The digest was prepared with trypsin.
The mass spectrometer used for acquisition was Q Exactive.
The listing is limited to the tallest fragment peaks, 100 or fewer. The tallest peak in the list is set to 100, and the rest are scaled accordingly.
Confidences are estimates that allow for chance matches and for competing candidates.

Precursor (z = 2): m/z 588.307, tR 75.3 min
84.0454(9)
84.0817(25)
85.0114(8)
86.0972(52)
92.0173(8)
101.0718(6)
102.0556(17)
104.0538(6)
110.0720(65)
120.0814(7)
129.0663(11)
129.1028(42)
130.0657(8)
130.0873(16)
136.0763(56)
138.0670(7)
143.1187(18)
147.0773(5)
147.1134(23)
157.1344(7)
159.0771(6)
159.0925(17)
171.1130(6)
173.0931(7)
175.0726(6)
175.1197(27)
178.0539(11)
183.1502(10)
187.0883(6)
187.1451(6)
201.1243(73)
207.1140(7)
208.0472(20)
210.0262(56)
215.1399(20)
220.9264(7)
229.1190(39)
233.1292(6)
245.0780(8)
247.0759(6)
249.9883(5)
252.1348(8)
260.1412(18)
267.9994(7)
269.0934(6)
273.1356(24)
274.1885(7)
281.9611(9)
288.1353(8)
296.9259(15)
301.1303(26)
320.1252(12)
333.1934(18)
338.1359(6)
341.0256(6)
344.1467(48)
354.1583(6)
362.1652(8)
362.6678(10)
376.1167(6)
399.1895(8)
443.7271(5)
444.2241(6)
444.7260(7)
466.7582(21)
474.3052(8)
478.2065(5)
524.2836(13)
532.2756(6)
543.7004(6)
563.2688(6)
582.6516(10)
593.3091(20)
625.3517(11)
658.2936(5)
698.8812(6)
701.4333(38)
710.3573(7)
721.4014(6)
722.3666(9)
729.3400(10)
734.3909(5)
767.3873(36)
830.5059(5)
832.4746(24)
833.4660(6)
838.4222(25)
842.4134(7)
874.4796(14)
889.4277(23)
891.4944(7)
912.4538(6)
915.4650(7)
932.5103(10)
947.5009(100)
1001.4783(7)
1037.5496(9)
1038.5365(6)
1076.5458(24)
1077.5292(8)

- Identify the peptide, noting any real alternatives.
  #1 VEDMINTVVR - 0.99

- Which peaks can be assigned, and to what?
  y1: 175.1197
y2: 274.1885
y4: 474.3052
y6: 701.4333
y7: 832.4746
y8: 947.5009
y9: 1076.5458
b2: 229.1190
b3: 344.1467
a2: 201.1243
internal-EDM: 376.1167
immonium E-H2O: 84.0454
immonium L/I: 86.0972
immonium E: 102.0556
immonium M: 104.0538